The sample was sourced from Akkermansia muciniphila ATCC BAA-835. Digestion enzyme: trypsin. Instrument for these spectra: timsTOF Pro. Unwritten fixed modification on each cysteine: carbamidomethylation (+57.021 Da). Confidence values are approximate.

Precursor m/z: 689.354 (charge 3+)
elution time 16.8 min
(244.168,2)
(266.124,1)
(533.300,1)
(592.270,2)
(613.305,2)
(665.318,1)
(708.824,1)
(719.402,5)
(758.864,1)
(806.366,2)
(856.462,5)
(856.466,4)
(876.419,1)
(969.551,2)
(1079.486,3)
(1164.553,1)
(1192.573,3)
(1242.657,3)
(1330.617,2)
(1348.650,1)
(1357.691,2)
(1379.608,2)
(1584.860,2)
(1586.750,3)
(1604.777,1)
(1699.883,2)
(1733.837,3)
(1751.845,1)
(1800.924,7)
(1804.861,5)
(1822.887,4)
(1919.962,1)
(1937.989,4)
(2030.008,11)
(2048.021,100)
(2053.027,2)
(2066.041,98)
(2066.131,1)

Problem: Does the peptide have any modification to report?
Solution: No reportable modification.

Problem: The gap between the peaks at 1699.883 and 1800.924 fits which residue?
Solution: Here the gap is 101.041, a match for threonine (T) with its residue mass of 101.048.

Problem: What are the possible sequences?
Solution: QHTDKVDCLLHSVAFAPK
Match confidence: 99%
Next best: n/a

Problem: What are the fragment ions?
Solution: 2066.04 (prec); 1800.92 (y16); 719.40 (y7); 1804.86 (b16-H2O); 856.47 (y8); 1937.99 (y17); 1822.89 (b16); 1586.75 (b14-H2O); 1192.57 (b10-H2O); 1242.66 (y11); 1079.49 (b9-H2O); 1733.84 (b15-H2O); 806.37 (b7-H2O); 969.55 (y9); 1357.69 (y12); 1330.62 (b11-NH3); 244.17 (y2); 1584.86 (y14); 1699.88 (y15); 758.86 (b13-NH3++); 708.82 (b12-H2O++); 1751.85 (b15); 1604.78 (b14); 665.32 (b11-H2O++); 876.42 (b15++); 1919.96 (b17); 533.30 (y5); 266.12 (b2)

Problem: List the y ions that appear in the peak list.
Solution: y2, y5, y7, y8, y9, y11, y12, y14, y15, y16 and y17.